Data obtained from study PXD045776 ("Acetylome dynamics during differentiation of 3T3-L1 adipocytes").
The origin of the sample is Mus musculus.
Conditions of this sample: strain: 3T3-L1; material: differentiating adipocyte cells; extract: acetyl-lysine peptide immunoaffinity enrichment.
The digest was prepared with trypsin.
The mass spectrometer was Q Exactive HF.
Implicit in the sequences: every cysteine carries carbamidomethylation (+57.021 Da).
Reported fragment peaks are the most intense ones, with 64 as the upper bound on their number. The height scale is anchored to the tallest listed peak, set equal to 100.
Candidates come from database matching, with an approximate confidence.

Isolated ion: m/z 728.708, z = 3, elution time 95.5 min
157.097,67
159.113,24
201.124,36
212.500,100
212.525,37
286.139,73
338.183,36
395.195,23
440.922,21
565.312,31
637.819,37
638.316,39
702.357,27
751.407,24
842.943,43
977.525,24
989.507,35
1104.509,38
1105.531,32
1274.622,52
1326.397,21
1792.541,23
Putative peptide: GVEVDPSLIK[Acetyl]DTWHQVYR 99%
Modifications: acetylation on K10
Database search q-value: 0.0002
Order not fixed by the main ion series: G1-V2, V4-D5, P6-I9, T12-W13, Q15-V16, Y17-R18
Peak assignments: 157.097 b2, 201.124 internal-SL, 286.139 b3, 338.183 y2, 565.312 y4, 637.819 y9++, 638.316 y9++ iso1, 702.357 y5, 842.943 y13++, 989.507 y7, 1104.509 y8, 1274.622 y9